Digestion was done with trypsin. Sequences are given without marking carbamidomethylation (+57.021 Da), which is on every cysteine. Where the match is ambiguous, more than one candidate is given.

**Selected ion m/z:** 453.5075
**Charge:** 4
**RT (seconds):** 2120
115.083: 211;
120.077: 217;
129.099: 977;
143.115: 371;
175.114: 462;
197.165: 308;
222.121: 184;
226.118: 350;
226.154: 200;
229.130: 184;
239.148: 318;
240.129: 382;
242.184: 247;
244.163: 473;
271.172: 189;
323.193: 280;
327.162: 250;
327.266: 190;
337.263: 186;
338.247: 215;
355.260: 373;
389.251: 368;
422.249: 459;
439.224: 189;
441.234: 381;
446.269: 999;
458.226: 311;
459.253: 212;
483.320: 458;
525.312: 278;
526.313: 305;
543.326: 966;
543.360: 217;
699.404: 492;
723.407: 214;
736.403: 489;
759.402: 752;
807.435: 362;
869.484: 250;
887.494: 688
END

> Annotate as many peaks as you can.
389.251 y3+
446.269 y4+
543.326 y5+
759.402 y7+
887.494 y8+
242.184 b2+
699.404 b7+
271.172 y2-NH3+
525.312 y5-H2O+
869.484 y8-H2O+
337.263 b3-H2O+
338.247 b3-NH3+
226.118 int PQ

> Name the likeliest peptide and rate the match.
KLIGATDPQKSEPGTIR, 0.99

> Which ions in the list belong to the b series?
b2 and b7.